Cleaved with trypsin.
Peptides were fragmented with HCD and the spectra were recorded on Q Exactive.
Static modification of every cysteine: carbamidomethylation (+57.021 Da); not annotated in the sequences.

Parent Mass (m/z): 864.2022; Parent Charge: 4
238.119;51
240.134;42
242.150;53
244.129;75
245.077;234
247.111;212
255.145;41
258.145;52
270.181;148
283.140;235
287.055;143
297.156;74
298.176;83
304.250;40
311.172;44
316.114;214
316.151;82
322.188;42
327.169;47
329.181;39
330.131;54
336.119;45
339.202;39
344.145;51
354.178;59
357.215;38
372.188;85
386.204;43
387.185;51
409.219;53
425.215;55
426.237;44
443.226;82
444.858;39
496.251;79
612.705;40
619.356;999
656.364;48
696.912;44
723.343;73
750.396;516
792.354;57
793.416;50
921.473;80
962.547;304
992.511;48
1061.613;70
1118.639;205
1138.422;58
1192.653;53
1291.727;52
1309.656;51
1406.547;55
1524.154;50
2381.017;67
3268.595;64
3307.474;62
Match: VAVSEVAHQASLDVDEAGATAAAATGVVLMPLSFR, 0.90
Chemical formula: C150H245N41O50S
Precursor error: +5.4 ppm
Backbone bonds with an ion: 14 of 34
Stretches of unproven order: V1-V3, E5-A7, S11-L12, D13-T25, V28-L29, P31-L32, F34-R35
Labelled peaks:
ion	m/z
y5	619.356
y6	750.396
y8	962.547
DE internal	245.077
DEA internal	316.114
y10	1118.639
b3	270.181
PLS internal	298.176
VSE internal	316.151
b9	921.473
ATA internal	244.129
y9	1061.613
DVD internal	330.131
y3	409.219
b12	1192.653
AVS internal	258.145
VDE internal	344.145
AVSE internal	387.185
b8	793.416
b10	992.511
b7	656.364
y2	322.188
AVS-H2O internal	240.134
ATGV internal	329.181
b4-H2O	339.202
b4	357.215